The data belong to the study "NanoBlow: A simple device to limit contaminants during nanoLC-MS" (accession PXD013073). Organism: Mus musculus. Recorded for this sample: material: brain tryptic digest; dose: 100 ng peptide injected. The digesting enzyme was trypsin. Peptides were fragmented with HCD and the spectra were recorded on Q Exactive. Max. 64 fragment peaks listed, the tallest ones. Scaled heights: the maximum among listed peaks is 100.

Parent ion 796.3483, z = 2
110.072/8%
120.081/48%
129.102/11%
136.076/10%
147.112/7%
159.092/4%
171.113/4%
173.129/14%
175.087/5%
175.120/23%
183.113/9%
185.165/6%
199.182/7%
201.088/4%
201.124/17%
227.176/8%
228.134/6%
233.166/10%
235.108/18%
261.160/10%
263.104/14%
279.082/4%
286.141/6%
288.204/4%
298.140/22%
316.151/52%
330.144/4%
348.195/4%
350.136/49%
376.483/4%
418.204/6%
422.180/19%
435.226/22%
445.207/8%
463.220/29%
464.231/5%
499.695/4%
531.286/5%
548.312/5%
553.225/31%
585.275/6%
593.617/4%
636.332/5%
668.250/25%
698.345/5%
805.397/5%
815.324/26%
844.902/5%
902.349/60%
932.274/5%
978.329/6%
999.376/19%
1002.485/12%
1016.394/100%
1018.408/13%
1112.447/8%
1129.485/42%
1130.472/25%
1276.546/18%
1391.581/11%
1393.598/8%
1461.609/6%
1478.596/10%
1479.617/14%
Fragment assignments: immonium F 120.081, a(2) 173.129, y(1) 175.120, b(2)-H2O 183.113, b(2) 201.124, internal-LN 228.134, internal-FL-CO 233.166, internal-SF 235.108, internal-FL 261.160, internal-DF 263.104, b(3)-H2O 298.140, b(3) 316.151, internal-SDF 350.136, y(3) 422.180, a(4) 435.226, b(4)-H2O 445.207, b(4) 463.220, y(8)-H2O²⁺ 499.695, y(4) 553.225, y(5) 668.250, y(6) 815.324, y(7) 902.349, y(8)-NH3 999.376, y(8) 1016.394, y(9)-NH3 1112.447, y(9) 1129.485, y(10) 1276.546, y(11) 1391.581, y(12) 1478.596
Putative peptide: ISDFLNSFDMSC(cam)R
Certainty: firm
Modified residues: carbamidomethylation on C12; Monoisotopic mass: 1590.6807 Da; Error: +0.9 ppm; Intensity explained: 75%; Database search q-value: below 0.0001; Protein match: Protein BRICK1 (Brk1, Q91VR8); Position in protein: 32-44; Protein's organism: Mus musculus; Observed mass: 1590.682 Da; Order not fixed by the main ion series: S11-C12